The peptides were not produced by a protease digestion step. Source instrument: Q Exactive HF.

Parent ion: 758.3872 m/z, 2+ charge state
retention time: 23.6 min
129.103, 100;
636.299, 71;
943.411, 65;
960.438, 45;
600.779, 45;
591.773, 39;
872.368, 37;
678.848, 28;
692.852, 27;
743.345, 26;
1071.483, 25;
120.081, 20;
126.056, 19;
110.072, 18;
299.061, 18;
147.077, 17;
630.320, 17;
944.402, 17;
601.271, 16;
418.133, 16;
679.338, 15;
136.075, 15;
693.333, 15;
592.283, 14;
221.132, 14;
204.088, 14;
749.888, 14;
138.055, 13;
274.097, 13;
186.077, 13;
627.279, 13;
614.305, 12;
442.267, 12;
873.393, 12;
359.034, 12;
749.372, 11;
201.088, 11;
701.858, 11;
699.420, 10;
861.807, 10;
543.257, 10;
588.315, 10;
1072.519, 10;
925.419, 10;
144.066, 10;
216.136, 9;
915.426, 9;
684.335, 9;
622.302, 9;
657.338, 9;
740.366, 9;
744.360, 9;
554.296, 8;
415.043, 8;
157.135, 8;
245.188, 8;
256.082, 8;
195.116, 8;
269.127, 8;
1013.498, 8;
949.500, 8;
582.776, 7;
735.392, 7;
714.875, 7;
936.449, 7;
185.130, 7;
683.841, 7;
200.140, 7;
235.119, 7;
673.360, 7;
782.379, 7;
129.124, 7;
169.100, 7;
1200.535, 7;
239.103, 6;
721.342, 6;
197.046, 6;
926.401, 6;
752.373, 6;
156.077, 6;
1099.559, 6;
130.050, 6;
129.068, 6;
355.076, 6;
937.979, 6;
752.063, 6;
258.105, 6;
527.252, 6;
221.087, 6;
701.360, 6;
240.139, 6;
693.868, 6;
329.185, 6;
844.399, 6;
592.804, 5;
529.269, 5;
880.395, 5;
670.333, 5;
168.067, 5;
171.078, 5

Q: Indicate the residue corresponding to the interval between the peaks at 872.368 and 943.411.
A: Observed 71.043, residue mass 71.037, matched to alanine (A).

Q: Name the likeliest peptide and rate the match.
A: ERQEAEEAKEALL [0.99]

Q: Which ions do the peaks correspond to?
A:
* 636.299 = b11 2+
* 943.411 = b8
* 600.779 = b10 2+
* 591.773 = b10-H2O 2+
* 872.368 = b7
* 692.852 = b12 2+
* 743.345 = b6
* 749.888 = parent-NH3 2+
* 442.267 = KEAL internal
* 749.372 = parent-H2O 2+
* 543.257 = b4
* 925.419 = b8-H2O
* 915.426 = a8
* 684.335 = b12-NH3 2+
* 245.188 = y2
* 269.127 = b2-NH3
* 683.841 = b12-H2O 2+
* 1200.535 = b10
* 926.401 = b8-NH3
* 527.252 = b9-H2O 2+
* 693.868 = y12 2+
* 329.185 = EAK internal

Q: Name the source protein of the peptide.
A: Moesin (MSN, P26038), residues 392 to 404.

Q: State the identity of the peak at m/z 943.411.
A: mz=943.411; ion=b8; description=the first 8 residues (ERQEAEEA), charge 1+

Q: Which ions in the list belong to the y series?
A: y2 and y12.

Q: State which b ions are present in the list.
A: b4, b6, b7, b8, b10, b11 and b12.